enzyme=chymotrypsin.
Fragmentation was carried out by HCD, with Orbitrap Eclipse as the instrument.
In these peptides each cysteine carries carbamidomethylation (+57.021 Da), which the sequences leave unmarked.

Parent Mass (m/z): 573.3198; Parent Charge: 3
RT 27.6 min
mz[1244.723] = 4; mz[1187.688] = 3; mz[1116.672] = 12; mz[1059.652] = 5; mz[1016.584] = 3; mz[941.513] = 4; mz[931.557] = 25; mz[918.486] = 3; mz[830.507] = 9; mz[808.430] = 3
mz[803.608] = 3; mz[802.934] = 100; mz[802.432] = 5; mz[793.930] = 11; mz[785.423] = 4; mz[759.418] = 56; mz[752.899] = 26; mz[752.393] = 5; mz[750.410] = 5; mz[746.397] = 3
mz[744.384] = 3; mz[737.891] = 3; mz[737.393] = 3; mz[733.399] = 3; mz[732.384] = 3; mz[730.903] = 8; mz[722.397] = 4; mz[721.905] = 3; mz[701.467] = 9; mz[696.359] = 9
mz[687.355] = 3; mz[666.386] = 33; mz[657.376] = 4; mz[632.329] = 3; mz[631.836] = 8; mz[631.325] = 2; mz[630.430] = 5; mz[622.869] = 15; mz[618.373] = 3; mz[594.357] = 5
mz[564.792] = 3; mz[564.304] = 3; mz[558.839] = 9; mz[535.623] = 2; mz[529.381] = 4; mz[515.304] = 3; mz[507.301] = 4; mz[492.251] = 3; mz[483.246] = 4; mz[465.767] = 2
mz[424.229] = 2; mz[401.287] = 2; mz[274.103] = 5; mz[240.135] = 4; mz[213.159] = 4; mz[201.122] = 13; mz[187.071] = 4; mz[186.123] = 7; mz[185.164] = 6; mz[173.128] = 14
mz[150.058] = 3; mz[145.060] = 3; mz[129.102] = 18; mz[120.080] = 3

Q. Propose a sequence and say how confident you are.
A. ISGESGAGKTEATKRLL (99%)

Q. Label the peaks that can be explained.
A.
401.287: y(3) +RLL
529.381: y(4) +K
630.430: y(5) +T
701.467: y(6) +A
830.507: y(7) +E
931.557: y(8) +T
1059.652: y(9) +K
1116.672: y(10) +G
558.839: y(10)²⁺
594.357: y(11)²⁺ +A
1244.723: y(12) +G
622.869: y(12)²⁺
666.386: y(13)²⁺ +S
730.903: y(14)²⁺ +E
759.418: y(15)²⁺ +G
802.934: y(16)²⁺ +S
535.623: y(16)³⁺
201.122: b(2) +IS
737.393: b(15)²⁺
793.930: b(16)²⁺ +L
657.376: y(13)-H2O²⁺
721.905: y(14)-H2O²⁺
722.397: y(14)-NH3²⁺
750.410: y(15)-H2O²⁺
240.135: b(3)-H2O
785.423: b(16)-NH3²⁺
173.128: a(2)
145.060: internal SG
186.123: internal GK
187.071: internal GE
274.103: internal SGE
737.891: b(15)²⁺ M+1